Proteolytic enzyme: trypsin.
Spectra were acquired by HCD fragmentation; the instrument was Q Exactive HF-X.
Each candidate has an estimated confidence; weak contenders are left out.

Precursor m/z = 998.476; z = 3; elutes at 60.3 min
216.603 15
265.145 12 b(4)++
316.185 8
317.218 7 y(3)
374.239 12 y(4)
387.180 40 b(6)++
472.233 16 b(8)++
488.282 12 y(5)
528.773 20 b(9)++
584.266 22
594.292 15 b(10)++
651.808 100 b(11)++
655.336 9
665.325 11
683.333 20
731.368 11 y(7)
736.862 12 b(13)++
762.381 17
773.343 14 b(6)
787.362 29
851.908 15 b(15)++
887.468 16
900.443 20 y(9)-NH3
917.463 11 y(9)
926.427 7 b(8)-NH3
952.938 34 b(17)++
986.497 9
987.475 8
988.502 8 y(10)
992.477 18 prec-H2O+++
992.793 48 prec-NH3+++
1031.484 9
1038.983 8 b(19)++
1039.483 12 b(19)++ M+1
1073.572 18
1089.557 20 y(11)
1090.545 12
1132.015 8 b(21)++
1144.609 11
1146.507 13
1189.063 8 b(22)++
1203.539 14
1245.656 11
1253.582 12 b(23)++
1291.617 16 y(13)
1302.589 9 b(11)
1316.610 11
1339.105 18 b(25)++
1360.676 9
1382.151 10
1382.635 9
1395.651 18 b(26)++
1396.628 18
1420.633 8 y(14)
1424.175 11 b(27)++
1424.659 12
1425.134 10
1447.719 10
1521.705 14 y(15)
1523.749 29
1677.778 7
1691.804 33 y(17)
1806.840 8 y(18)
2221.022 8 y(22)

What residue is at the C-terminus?
Lysine, written K.

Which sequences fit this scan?
RRTDEDAVLMDGLTESDTASVNENGLGK - 99%

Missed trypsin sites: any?
2 missed: after R1 and R2.